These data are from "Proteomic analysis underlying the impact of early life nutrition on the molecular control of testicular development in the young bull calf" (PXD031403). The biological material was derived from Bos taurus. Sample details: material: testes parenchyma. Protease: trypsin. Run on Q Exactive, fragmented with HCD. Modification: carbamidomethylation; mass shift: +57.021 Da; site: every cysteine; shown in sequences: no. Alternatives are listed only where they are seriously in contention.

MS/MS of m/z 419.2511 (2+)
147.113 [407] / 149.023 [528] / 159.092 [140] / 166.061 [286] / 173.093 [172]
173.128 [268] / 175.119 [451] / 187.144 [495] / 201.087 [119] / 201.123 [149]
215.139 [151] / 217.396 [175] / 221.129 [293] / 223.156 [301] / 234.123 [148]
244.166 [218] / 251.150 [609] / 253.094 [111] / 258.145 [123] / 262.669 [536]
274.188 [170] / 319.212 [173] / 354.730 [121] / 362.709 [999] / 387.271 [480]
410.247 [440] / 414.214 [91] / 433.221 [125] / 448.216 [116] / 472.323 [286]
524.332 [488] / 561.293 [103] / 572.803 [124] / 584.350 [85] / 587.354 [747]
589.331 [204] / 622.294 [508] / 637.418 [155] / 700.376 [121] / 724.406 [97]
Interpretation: EALHLVR (highly likely); IHDLALR (less likely)
Different peptides fit this precursor.
Formula: C37H64N12O10
Calculated monoisotopic mass: 836.4868 Da
Precursor error: +1.0 ppm
Intensity explained: 30%
Residues whose order the peaks leave open: none
Annotated peaks, assuming the first:
175.119,y1+
274.188,y2+
387.271,y3+
524.332,y4+
262.669,y4++
637.418,y5+
319.212,y5++
354.730,y6++
201.087,b2+
433.221,b4-H2O+
173.093,a2+
410.247,precursor-H2O++